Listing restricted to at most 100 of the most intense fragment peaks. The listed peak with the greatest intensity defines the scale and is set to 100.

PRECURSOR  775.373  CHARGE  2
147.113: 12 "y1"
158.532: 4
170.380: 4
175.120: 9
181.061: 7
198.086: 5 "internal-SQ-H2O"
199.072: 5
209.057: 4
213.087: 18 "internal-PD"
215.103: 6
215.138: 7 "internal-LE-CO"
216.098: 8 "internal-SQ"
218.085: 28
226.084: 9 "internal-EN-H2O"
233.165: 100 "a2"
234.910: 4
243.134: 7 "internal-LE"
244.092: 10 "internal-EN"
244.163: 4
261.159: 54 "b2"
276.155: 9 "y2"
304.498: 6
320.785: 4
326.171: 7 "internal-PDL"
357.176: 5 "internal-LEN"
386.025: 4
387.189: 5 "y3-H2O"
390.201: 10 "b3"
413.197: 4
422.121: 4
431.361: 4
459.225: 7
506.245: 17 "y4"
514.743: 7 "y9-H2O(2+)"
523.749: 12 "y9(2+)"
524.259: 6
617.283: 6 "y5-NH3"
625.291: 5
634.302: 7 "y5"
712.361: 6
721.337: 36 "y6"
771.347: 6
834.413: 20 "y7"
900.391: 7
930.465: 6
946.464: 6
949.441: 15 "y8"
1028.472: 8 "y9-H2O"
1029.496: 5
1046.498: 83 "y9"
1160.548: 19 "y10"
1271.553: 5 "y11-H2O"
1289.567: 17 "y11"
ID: FLENPDLSQTEEK
Confidence: firm, 99%
PTMs: none
Chemical formula: C67H104N16O26
Explained intensity: 77%
Bonds covered: 10 of 12
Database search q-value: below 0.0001
From protein: Ribosome assembly protein METTL17, mitochondrial (METTL17, Q9H7H0)
Position in protein: 117-129
Stretches of unproven order: F1-L2, T10-E11

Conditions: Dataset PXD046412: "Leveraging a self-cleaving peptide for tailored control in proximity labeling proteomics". Material from Homo sapiens was analysed. Recorded for this sample: material: cells; extract: streptavidin pull-down of biotinylated proteins. Enzyme: trypsin. Mass spectrometer: Q Exactive HF. These are deconvoluted peaks, so an ion of higher charge, the precursor included, can appear at its 1+ m/z.